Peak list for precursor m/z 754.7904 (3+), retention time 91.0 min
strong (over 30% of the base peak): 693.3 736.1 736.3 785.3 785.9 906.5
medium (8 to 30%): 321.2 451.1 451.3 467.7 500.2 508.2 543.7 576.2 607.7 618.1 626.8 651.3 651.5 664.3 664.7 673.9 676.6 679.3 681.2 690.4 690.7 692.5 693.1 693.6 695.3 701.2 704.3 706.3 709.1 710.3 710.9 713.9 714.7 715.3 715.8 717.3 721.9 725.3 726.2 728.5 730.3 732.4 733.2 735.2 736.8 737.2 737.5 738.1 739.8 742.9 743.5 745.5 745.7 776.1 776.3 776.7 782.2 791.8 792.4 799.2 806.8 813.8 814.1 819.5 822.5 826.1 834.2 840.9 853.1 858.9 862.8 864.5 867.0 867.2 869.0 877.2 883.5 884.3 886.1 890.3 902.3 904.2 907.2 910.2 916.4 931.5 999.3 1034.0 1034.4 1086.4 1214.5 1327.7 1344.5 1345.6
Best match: (+304.21)-ILLAELEQLK(+114.03)GQGK(+304.21) (low)
Observed mass: 2261.349 Da
Matched peaks:
ion	m/z
y1	451.3
y2	508.2
y4	693.3
b4	715.3
b7	1086.4
b7++	543.7
b8	1214.5
b9	1327.7
b9++	664.3
b10++	785.3
b11++	813.8
b13++	906.5

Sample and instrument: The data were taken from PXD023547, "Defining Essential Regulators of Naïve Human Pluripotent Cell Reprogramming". Species sampled: Homo sapiens. Sample conditions: material: pluripotent stem cell chromatin; extract: anti-PCGF3+5 chromatin immunoprecipitation (RIME). Digestion of the proteins employed trypsin. Instrument and fragmentation method: Orbitrap Fusion Lumos, CID. Expect fragment mass errors of up to 0.5 m/z.